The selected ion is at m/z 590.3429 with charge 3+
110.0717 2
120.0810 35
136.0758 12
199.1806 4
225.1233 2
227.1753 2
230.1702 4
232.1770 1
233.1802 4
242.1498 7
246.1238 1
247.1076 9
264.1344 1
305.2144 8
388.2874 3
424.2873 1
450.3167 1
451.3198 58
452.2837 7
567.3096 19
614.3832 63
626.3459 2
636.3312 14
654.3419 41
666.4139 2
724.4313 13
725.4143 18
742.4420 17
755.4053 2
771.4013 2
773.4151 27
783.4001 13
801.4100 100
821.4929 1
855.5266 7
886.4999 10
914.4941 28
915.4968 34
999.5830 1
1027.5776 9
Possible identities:
#1 [TMTpro]-FDSFLLQYK[TMTpro] [possible]
#2 [TMTpro]-FDSFIIQYK[TMTpro] [possible]
#3 [TMTpro]-FDSFLIQYK[TMTpro] [unlikely]
Precursor neutral mass: 1768.007 Da
Identified fragments (top candidate):
| m/z | ion |
|---|---|
| 120.08 | F immonium |
| 136.08 | Y immonium |
| 199.18 | internal LL-CO |
| 227.18 | internal LL |
| 242.15 | internal LQ |
| 305.21 | whole tag |
| 424.29 | a1 |
| 451.32 | y1 |
| 452.28 | b1 |
| 567.31 | b2 |
| 614.38 | y2 |
| 626.35 | a3 |
| 636.33 | b3-H2O |
| 654.34 | b3 |
| 724.43 | y3-H2O |
| 725.41 | y3-NH3 |
| 742.44 | y3 |
| 773.42 | a4 |
| 783.40 | b4-H2O |
| 801.41 | b4 |
| 855.53 | y4 |
| 886.50 | a5 |
| 914.49 | b5 |
| 999.58 | a6 |
| 1027.58 | b6 |

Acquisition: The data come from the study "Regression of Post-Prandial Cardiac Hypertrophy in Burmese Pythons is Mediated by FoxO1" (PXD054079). Species of origin: Python bivittatus. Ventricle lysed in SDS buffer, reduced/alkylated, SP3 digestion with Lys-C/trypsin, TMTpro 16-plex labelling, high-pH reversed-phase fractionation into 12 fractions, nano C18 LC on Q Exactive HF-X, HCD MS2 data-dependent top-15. The sample: material: heart ventricle tissue; mixed: pooled feeding timepoints (TMT multiplex). The digesting enzyme was trypsin. MS/MS acquired on Q Exactive HF-X. Fragments with a clear isotope pattern were recalculated as singly charged ions.